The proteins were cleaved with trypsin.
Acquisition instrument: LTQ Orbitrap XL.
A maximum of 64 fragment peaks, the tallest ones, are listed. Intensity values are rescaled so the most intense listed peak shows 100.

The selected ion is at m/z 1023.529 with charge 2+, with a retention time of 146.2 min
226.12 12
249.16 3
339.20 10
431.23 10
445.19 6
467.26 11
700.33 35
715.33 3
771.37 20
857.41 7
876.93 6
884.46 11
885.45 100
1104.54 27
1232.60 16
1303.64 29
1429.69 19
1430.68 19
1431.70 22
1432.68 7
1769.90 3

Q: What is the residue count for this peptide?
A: Residue count: 19.

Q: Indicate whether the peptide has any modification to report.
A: No, there is none to report.

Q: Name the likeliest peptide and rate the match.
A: {"IYPGALQAQGYLAGPDQQR": "90%"}

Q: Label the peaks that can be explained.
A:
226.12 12 internal-PGA
249.16 3 a2
339.20 10 internal-PGAL
431.23 10 b4
445.19 6 ?
467.26 11 internal-PGALQ
700.33 35 y6
715.33 3 ?
771.37 20 y7
857.41 7 ?
876.93 6 y17-NH3++
884.46 11 y8
885.45 100 y17++
1104.54 27 y10
1232.60 16 y11
1303.64 29 y12
1429.69 19 ?
1430.68 19 ?
1431.70 22 y13
1432.68 7 ?
1769.90 3 y17

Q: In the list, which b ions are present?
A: b4.